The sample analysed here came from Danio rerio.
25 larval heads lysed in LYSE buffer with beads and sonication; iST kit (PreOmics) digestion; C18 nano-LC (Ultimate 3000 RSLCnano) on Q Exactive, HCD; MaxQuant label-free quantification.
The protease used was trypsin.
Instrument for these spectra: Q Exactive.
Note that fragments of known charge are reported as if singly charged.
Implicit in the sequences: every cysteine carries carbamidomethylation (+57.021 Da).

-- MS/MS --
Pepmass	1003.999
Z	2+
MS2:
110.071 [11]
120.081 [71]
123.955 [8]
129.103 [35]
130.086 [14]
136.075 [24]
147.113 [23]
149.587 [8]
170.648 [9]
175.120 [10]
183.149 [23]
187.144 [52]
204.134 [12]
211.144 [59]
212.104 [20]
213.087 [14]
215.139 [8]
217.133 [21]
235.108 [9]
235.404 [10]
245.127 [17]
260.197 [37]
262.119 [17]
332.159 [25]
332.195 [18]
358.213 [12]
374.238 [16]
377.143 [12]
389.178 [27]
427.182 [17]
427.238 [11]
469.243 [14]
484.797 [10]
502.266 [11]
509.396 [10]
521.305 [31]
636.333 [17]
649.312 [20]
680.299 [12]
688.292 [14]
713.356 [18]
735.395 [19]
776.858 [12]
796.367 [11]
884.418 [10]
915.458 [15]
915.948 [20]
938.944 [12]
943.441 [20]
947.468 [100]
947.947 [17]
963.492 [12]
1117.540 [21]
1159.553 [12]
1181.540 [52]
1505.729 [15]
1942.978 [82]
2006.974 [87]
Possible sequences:
1. IPFSGPNISM(ox)PDVDFNLK (prob. 99%)
Share of listed intensity explained: 65%; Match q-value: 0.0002; From protein: AHNAK nucleoprotein (ahnak, F1QZ50); Observed mass: 2005.983 Da; Order not shown by the fragments: I1-P2, S4-G5, P6-N7, S9-M10, P11-D12
Peak assignments:
120.081 imm(F)
129.103 y1-H2O
130.086 y1-NH3
147.113 y1
183.149 a2
211.144 b2
212.104 int(PN)
213.087 int(PD)
217.133 int(PF-CO)
235.108 int(FS)
245.127 int(PF)
260.197 y2
262.119 int(FN)
332.159 int(PFS)
358.213 b3
374.238 y3
377.143 int(DFN)
389.178 int(PFSG)
427.182 int(PDVD)
427.238 b4-H2O
502.266 b5
521.305 y4
636.333 y5
688.292 int(PDVDFN)
713.356 b7
735.395 y6
938.944 y17-NH3^2+
947.468 y8
1181.540 y10
1505.729 y13
2006.974 precursor